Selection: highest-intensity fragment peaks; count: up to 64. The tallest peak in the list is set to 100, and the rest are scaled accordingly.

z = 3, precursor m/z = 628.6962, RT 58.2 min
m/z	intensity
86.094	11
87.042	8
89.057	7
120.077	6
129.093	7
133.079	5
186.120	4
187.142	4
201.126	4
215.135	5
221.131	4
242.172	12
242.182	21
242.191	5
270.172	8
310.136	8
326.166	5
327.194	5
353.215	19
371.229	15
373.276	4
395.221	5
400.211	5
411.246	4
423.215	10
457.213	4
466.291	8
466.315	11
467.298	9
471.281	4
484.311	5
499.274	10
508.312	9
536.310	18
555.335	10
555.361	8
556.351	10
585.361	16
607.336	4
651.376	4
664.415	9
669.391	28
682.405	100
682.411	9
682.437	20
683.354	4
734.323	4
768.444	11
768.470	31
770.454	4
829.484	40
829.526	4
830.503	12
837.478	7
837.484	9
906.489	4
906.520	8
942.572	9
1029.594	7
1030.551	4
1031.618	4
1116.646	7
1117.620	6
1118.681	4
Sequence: [Carbamidomethyl]-VITLANVSSLFPPDLIK
Confidence: 75%
Alternatives: -
Annotation: {"L/I immonium": 86.094, "y3++": 187.142, "SL internal": 201.126, "IT internal": 215.135, "a2": 242.182, "b2": 270.172, "PPD internal": 310.136, "PDL internal": 326.166, "b3-H2O": 353.215, "b3": 371.229, "y3": 373.276, "FPPD internal": 457.213, "b4-H2O": 466.291, "y4-NH3": 471.281, "b4": 484.311, "PPDLI internal": 536.310, "b5": 555.361, "y5": 585.361, "b6-H2O": 651.376, "y6-H2O": 664.415, "b6": 669.391, "y6": 682.411, "b7": 768.470, "y7": 829.484, "b8-H2O": 837.484, "y8": 942.572, "y9": 1029.594, "y10": 1116.646}

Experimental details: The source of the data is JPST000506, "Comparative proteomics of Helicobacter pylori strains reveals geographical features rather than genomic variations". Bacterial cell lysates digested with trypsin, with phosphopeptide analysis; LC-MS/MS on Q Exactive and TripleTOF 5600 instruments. Recorded for this sample: organism: Helicobacter pylori. Protein cleavage by trypsin.